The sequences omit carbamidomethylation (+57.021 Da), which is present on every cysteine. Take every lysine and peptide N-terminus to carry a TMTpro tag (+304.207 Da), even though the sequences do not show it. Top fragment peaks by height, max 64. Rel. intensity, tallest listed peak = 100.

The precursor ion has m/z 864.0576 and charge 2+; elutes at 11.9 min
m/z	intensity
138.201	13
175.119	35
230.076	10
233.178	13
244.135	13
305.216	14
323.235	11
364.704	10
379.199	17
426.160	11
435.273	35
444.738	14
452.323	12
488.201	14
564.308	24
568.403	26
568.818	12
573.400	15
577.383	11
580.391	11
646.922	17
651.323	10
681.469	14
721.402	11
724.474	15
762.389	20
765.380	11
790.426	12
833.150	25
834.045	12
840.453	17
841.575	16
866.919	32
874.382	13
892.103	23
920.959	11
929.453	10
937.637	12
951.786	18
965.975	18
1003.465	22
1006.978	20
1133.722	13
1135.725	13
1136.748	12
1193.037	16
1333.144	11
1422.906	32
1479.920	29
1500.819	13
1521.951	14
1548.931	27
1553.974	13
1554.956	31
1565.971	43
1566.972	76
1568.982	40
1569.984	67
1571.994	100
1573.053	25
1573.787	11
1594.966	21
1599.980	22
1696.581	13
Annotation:
175.119 y(1) +R
435.273 y(3) +LF
564.308 y(4) +E
937.637 b(3) +KVT
646.922 b(6)^2+ +ILE
573.400 b(5)-H2O^2+
305.216 cleaved tag
Ranking:
1) KVTILELFR - 90%
PTMs: only the fixed ones; Formula: C69[13C]14H141N15[15N]4O19; Calculated monoisotopic mass: 1726.1002 Da; Intensity explained: 11%; Bonds covered: 4 of 8; From protein: Solute carrier family 2, facilitated glucose transporter member 1 (SLC2A1, P11166); Residues: 256-264; Organism: Homo sapiens; Order not fixed by the main ion series: K1-T3, L7-F8

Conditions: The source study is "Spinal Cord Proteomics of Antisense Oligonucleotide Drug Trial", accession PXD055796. Sample organism: Homo sapiens. Experimental condition: run type: fraction series; material: spinal cord tissue; extract: high-pH reversed-phase peptide fraction; fraction: 57. Digest: trypsin. Tandem mass spectra were obtained on Orbitrap Astral by means of HCD fragmentation.